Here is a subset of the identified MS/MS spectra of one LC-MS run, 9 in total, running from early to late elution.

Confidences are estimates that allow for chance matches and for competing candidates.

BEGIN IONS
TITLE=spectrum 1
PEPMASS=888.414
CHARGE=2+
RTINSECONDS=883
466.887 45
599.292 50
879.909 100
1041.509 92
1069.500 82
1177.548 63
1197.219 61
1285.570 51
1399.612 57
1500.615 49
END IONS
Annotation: 1177.55 (y10) | 599.29 (b6) | 1069.50 (b10) | 1285.57 (b12 +SE) | 1399.61 (b13 +N) | 1041.51 (a10) | 879.91 (parent-NH3^2)
Call: GRGVNDNENISENTEK, probability 90%
Modifications: none
Share of listed intensity explained: 76%
Backbone bonds with an ion: 4 of 15
Residues the ladder does not order: G1-D6, N7-I10, S11-E12, T14-K16

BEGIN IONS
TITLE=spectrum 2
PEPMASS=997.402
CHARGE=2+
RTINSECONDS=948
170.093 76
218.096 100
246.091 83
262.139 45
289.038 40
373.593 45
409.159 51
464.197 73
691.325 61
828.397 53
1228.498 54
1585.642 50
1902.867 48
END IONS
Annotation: 262.14 (y2 +DK) | 464.20 (y4 +SD) | 691.33 (y6 +NI) | 1228.50 (y11) | 1585.64 (y14 +ENN) | 246.09 (b2 +NM) | 409.16 (b3 +Y) | 218.10 (a2)
Call: NMYENNGDNNHNISDDK, probability 90%
Modifications: none
Share of listed intensity explained: 66%
Backbone bonds with an ion: 6 of 16
Residues the ladder does not order: N1-M2, E4-N6, G7-H11, N12-I13, S14-D15, D16-K17

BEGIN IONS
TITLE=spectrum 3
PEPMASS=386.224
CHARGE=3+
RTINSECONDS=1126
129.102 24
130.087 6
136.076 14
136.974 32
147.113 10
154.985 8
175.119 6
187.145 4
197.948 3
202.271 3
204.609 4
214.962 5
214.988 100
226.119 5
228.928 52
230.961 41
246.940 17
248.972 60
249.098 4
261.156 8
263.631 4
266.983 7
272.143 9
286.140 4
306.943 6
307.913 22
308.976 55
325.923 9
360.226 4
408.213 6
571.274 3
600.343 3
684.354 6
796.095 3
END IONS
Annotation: 147.11 (y1 +K) | 261.16 (y2 +N) | 360.23 (y3 +V) | 408.21 (b3 +RHN) | 204.61 (b3^2) | 571.27 (b4 +Y) | 286.14 (b4^2) | 684.35 (b5 +L) | 129.10 (y1-H2O) | 130.09 (y1-NH3) | 136.08 (immonium Y)
Call: RHNYLIVNK, probability 90%
Modifications: none
Share of listed intensity explained: 16%
Backbone bonds with an ion: 6 of 8
Residues the ladder does not order: R1-N3

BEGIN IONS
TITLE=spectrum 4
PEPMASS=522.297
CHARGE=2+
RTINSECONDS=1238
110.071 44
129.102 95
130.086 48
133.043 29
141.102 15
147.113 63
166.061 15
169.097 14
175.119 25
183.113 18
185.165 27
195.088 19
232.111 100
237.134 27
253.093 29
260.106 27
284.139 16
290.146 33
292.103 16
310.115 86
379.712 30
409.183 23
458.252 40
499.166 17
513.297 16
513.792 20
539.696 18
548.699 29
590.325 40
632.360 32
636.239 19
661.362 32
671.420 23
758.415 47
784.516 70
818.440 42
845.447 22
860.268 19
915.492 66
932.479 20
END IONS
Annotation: 147.11 (y1 +K) | 632.36 (y6) | 818.44 (y7 +W) | 915.49 (y8 +P) | 458.25 (y8^2) | 129.10 (y1-H2O) | 130.09 (y1-NH3) | 237.13 (y4-NH3^2) | 513.30 (parent-H2O^2)
Call: KPWAAETIK, probability 99%
Modifications: none
Share of listed intensity explained: 31%
Backbone bonds with an ion: 4 of 8
Residues the ladder does not order: A4-I8
Probable co-eluting peptide: LSSPATLNSR (2+, m/z 523.29): 175.12 (y1) | 590.33 (y5) | 661.36 (y6) | 758.42 (y7) | 845.45 (y8) | 932.48 (y9)

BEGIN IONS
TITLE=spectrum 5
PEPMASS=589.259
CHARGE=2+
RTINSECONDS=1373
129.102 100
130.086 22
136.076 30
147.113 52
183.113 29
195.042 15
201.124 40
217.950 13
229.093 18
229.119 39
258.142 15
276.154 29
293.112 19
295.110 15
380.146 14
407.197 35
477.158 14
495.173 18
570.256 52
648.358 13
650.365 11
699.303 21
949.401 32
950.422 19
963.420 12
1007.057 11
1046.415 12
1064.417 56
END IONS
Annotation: 147.11 (y1 +K) | 276.15 (y2 +E) | 407.20 (y3 +M) | 570.26 (y4 +Y) | 699.30 (y5 +E) | 949.40 (y7 +SY) | 1064.42 (y8 +D) | 229.12 (b2 +ID) | 129.10 (y1-H2O) | 130.09 (y1-NH3) | 258.14 (y2-H2O) | 1046.42 (y8-H2O) | 201.12 (a2) | 293.11 (int YE) | 295.11 (int YM) | 380.15 (int SYE) | 495.17 (int DSYE) | 136.08 (immonium Y)
Call: IDSYEYMEK, probability 99%
Modifications: none
Share of listed intensity explained: 80%
Backbone bonds with an ion: 7 of 8
Residues the ladder does not order: S3-Y4

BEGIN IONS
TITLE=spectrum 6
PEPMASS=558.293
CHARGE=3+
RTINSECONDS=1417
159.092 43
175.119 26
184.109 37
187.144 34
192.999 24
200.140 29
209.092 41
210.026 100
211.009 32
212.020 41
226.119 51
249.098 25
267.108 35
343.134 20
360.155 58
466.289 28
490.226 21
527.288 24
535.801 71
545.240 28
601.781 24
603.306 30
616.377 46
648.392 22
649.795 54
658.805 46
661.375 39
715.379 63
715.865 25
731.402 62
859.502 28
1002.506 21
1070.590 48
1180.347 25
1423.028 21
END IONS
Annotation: 175.12 (y1 +R) | 616.38 (y5) | 731.40 (y6 +D) | 859.50 (y7 +K) | 1070.59 (y9 +PN) | 535.80 (y9^2) | 715.38 (y12^2 +PFD) | 527.29 (y9-NH3^2) | 226.12 (b2-H2O) | 360.16 (int PFD)
Call: DKPFDPNKDSIIQR, probability 90%
Modifications: none
Share of listed intensity explained: 36%
Backbone bonds with an ion: 6 of 13
Residues the ladder does not order: D1-K2, P3-D5, P6-N7, S10-Q13

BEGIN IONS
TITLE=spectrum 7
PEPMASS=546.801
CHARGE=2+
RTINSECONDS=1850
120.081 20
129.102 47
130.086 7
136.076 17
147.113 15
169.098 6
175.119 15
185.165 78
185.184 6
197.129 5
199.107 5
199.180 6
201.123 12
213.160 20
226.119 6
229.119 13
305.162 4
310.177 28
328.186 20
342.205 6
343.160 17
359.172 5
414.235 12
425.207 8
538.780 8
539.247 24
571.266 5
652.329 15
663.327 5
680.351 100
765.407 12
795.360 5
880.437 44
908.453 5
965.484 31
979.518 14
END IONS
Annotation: 147.11 (y1 +K) | 310.18 (y2 +Y) | 425.21 (y3 +D) | 539.25 (y4 +N) | 652.33 (y5 +I) | 765.41 (y6 +I) | 880.44 (y7 +D) | 979.52 (y8 +V) | 213.16 (b2 +IV) | 328.19 (b3 +D) | 129.10 (y1-H2O) | 130.09 (y1-NH3) | 185.17 (a2) | 201.12 (int DI-CO) | 229.12 (int DI) | 342.21 (int DII) | 343.16 (int IND) | 136.08 (immonium Y)
Call: IVDIINDYK, probability 99%
Modifications: none
Share of listed intensity explained: 61%
Backbone bonds with an ion: 8 of 8
Residues the ladder does not order: none

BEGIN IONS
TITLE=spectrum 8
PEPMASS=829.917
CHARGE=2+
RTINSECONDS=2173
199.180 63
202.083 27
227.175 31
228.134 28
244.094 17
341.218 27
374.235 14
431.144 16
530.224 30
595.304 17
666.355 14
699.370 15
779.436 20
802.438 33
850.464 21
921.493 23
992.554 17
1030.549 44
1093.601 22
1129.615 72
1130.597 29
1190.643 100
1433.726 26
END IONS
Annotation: 374.24 (y3 +NIK) | 802.44 (y7) | 1030.55 (y9 +DL) | 1129.62 (y10 +V) | 202.08 (b2 +NS) | 530.22 (b5 +DNV)
Call: NSDNVVDLGELENIK, probability 90%
Modifications: none
Share of listed intensity explained: 31%
Backbone bonds with an ion: 5 of 14
Residues the ladder does not order: N1-S2, D3-V5, D7-L8, G9-E12, N13-K15

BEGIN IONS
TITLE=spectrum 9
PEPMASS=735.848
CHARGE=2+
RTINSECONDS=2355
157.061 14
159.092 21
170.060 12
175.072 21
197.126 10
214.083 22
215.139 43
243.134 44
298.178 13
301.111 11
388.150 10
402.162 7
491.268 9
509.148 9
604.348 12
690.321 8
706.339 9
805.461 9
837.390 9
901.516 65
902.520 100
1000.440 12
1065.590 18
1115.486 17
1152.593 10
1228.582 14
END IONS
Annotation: 706.34 (y6) | 837.39 (y7 +M) | 1000.44 (y8 +Y) | 1115.49 (y9 +D) | 1228.58 (y10 +L) | 243.13 (b2 +LE) | 215.14 (a2)
Call: LELDYMDIEAMK, probability 90%
Modifications: none
Share of listed intensity explained: 28%
Backbone bonds with an ion: 5 of 11
Residues the ladder does not order: L1-E2, D7-K12

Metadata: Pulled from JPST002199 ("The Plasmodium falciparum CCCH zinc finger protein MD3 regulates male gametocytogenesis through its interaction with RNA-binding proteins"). BioID proximity labelling in gametocytes, streptavidin enrichment of biotinylated proteins, then LC-MS/MS proteomics. Recorded for this sample: organism: Plasmodium falciparum. The protein sample was treated with trypsin for digestion. The fragments were produced by HCD.